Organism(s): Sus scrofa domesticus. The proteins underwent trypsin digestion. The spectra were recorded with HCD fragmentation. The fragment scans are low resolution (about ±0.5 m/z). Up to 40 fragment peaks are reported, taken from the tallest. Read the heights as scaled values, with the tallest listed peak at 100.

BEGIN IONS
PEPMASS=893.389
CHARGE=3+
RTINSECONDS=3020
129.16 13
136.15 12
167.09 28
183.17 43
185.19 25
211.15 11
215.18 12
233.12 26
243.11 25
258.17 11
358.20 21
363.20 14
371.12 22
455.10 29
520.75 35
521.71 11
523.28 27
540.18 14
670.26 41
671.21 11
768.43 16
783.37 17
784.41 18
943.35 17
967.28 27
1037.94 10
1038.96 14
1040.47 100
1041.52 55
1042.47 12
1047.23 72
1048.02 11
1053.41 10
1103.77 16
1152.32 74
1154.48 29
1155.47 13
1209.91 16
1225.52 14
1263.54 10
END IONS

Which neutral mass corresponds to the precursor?
2677.145 Da. Working: subtract the proton mass 1.00728 from the m/z, then multiply by 3.

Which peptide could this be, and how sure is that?
EMDPIC(+57.02)GTNGKSYANPC(+57.02)IFC(+57.02)SEK, probability 0.99

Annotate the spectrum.
y3 = 363.20; y4 = 523.28; y5 = 670.26; y6 = 783.37; y7 = 943.35; y8 = 1040.47; y8 2+ = 520.75; y9 = 1154.48; y10 = 1225.52; y17 2+ = 967.28; y18 2+ = 1047.23; y19 2+ = 1103.77; y20 2+ = 1152.32; y20 3+ = 768.43; y21 2+ = 1209.91; y1-H2O = 129.16; y2-H2O = 258.17; y18-H2O 2+ = 1037.94; b2-H2O = 243.11; b4-H2O = 455.10; a2 = 233.12; imm. Y = 136.15; y5 isotope = 671.21; y8 isotope = 1041.52; y9 isotope = 1155.47

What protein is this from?
Sperm-associated acrosin inhibitor (P26461), residues 51 to 73; it is shared, with other genes numbering 23.